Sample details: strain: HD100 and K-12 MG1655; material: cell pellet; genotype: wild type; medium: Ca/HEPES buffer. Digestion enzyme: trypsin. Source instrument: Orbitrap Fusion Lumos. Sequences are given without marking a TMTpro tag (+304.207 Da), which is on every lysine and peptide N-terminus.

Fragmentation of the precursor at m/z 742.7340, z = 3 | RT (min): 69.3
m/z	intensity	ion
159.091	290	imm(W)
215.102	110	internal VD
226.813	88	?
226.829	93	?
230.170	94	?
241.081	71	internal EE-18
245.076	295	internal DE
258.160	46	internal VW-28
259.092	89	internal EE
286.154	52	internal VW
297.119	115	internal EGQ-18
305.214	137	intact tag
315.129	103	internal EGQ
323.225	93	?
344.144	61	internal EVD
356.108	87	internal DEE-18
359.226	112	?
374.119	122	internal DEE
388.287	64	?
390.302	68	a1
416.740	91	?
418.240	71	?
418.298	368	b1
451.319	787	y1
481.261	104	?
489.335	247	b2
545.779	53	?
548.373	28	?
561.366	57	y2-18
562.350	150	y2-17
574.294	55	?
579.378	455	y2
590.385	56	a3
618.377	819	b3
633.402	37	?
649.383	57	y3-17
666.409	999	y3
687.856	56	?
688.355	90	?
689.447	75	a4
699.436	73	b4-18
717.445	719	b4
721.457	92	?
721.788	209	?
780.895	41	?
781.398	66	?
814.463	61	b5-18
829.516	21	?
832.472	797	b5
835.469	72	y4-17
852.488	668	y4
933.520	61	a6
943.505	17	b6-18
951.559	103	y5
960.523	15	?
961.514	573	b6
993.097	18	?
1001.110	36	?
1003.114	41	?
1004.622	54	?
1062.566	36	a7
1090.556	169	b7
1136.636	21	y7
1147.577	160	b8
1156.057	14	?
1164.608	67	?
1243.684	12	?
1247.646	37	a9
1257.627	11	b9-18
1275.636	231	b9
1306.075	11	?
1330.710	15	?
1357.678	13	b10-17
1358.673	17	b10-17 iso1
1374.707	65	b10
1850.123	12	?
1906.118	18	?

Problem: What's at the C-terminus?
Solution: K, lysine.

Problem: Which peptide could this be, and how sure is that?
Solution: IAEVDEEGQVWSQK (99%)

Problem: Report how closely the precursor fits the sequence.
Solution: By calculation the m/z is 742.7348, which means an error of -1.0 ppm.

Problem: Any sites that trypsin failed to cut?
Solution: Count: 0.

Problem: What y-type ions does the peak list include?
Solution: y1, y2, y3, y4, y5 and y7.